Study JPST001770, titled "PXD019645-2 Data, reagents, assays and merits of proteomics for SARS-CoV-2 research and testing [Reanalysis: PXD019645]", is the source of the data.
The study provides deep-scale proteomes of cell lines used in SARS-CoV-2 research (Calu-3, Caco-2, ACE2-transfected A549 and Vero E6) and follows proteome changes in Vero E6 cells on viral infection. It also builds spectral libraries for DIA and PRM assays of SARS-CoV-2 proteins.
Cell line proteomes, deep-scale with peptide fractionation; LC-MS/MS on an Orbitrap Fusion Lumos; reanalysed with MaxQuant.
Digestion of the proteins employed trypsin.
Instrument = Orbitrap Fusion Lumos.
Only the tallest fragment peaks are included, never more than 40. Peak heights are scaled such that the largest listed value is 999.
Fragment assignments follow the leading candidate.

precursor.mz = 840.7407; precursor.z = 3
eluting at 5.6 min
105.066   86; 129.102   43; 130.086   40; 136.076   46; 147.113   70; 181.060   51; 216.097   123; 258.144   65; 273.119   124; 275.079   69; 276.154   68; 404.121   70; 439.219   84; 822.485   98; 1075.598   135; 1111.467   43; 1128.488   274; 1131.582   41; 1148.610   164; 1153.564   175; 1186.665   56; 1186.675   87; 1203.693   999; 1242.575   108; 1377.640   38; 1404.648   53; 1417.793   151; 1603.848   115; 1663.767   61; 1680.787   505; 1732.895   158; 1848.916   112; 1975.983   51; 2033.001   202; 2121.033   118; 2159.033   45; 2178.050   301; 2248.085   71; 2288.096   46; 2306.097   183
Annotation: {"129.102": "y1-H2O", "130.086": "y1-NH3", "147.113": "y1", "216.097": "b2", "273.119": "b3", "822.485": "y7", "1186.665": "y10-NH3", "1203.693": "y10", "1417.793": "y12", "1603.848": "y14", "1732.895": "y15", "1975.983": "y17", "2033.001": "y18", "2159.033": "y20-H2O", "2248.085": "y21", "2288.096": "y22-NH3"}
Top candidate: SQGAGSGQDEADVDPQRPPRPEVK
Confidence: 0.85
PTMs: none | Chemical formula: C103H166N34O40 | Monoisotopic mass: 2519.2001 Da | Matched intensity: 45% | Cleavages seen: 10 of 23 | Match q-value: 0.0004 | Measured neutral mass: 2519.200 Da